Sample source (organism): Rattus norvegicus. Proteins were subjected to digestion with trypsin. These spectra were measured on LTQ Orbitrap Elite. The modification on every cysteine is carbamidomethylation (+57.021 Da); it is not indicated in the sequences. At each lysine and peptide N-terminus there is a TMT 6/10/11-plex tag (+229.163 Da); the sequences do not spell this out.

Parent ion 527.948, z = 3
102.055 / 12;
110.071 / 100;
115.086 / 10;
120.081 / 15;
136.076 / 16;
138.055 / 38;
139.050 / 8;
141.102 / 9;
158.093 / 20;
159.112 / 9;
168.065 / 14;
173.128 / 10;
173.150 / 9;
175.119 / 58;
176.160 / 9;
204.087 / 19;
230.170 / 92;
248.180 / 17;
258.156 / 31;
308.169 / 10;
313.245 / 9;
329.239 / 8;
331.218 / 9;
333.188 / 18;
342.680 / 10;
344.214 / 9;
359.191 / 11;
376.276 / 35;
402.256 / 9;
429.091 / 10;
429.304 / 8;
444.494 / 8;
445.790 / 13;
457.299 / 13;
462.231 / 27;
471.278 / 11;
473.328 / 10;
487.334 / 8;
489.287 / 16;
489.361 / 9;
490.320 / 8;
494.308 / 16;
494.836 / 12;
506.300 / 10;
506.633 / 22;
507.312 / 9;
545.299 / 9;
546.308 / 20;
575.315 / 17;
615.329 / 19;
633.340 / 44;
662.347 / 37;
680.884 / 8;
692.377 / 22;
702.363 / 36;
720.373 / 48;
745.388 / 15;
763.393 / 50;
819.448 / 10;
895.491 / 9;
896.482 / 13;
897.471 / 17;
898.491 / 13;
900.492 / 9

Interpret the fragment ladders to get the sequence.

Precursor m/z 527.948, charge 3+, neutral mass 1580.822 Da.

In the y series, reading runs from the C-terminus and begins at water plus a proton (19.018):
y1 175.119: +156.101 = R
y3 333.188: +158.069 = a gap that may be A + S, or G + T (this step gives no order)
y4 462.231: +129.043 = E
y5 575.315: +113.084 = L/I
y6 662.347: +87.032 = S
y7 763.393: +101.046 = T
Step from the last y ion to MH+: 818.44 = a stretch of undetermined residues

We read the b series from the N-terminus, starting from a proton (1.007):
b1 331.218: +330.211 = T with the terminal +229.16
b2 402.256: +71.038 = A
b3 489.287: +87.031 = S
b4 546.308: +57.021 = G
b5 633.340: +87.032 = S
b6 720.373: +87.033 = S
b7 819.448: +99.075 = V

Together the steps give TASGSSVTSLE[158.069 Da]R, with each open stretch written as its mass. Mass does not tell L from I, so L stands for either.

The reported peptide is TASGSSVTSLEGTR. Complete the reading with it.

GT accounts for the 158.069 gap (calc. 158.069).
Peptide mass: 1580.821 Da (calculated).

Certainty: firm
Matched peaks: 102.055 imm(E) | 158.093 y1-NH3 | 175.119 y1 | 230.170 tag ion | 258.156 y2-H2O | 331.218 b1 | 333.188 y3 | 402.256 b2 | 462.231 y4 | 471.278 b3-H2O | 489.287 b3 | 546.308 b4 | 575.315 y5 | 615.329 b5-H2O | 633.340 b5 | 662.347 y6 | 692.377 a6 | 702.363 b6-H2O | 720.373 b6 | 745.388 y7-H2O | 763.393 y7 | 819.448 b7